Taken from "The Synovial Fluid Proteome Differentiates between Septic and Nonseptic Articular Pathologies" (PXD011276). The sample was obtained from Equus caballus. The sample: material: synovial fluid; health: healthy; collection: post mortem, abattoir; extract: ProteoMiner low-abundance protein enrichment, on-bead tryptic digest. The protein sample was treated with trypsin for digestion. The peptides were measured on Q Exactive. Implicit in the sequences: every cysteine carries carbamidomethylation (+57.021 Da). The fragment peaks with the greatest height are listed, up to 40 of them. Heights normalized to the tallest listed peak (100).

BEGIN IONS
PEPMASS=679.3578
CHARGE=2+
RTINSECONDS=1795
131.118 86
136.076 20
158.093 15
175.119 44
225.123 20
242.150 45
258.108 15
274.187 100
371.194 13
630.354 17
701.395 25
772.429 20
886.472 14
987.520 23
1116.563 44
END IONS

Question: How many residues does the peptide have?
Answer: Number of residues: 12.

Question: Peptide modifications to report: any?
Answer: The answer is no.

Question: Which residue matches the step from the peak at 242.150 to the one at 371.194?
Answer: A residue mass of 129.043, that of glutamate (E), matches the observed gap of 129.044.

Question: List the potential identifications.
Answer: LQETNAALQDVR
Confidence: 99%

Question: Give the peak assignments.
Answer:
m/z 274.187: y2
m/z 242.150: b2
m/z 1116.563: y10
m/z 175.119: y1
m/z 701.395: y6
m/z 987.520: y9
m/z 225.123: b2-NH3
m/z 772.429: y7
m/z 630.354: y5
m/z 158.093: y1-NH3
m/z 258.108: internal QE
m/z 886.472: y8
m/z 371.194: b3

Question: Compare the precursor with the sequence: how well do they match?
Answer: That is an error of +1.0 ppm, since the calculated m/z is 679.3571.